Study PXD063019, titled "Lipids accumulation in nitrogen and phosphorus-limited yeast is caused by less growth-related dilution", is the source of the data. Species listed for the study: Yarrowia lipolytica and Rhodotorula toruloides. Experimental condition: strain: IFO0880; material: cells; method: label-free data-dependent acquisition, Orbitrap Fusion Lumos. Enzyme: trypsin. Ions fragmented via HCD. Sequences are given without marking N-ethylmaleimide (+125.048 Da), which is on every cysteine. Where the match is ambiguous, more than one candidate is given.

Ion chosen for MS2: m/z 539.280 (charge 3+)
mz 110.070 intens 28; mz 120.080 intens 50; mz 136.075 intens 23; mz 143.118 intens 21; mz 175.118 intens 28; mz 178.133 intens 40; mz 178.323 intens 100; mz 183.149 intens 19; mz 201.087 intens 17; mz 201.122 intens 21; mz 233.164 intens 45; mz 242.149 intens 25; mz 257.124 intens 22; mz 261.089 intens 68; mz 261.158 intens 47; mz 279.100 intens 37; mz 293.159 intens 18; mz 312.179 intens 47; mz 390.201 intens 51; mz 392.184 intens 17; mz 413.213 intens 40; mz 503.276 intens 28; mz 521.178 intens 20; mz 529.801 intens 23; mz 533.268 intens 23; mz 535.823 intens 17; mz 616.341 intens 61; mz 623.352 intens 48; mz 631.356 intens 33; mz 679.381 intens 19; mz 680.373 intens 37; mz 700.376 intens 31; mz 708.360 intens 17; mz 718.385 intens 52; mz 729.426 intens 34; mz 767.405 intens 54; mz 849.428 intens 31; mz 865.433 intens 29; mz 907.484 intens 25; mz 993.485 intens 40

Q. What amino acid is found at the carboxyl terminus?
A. Histidine (H)

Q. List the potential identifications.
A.
* LRDFVSMSGPLGVTH, 99%

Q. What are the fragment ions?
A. 110.07 -> immonium H, 120.08 -> immonium F, 257.12 -> y2, 312.18 -> y6^2+, 413.21 -> y4, 623.35 -> y6, 631.36 -> b5, 680.37 -> y7, 700.38 -> b6-18, 718.39 -> b6, 767.41 -> y8, 849.43 -> b7, 993.49 -> b9

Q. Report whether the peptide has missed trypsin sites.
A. Number missed: 1, directly after R2.

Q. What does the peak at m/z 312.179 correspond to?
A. m/z 312.179 is assigned as y6^2+, that is, the last 6 residues (PLGVTH), charge 2+.

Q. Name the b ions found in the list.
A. b5, b6, b7 and b9.

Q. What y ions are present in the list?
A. y2, y4, y6, y7 and y8.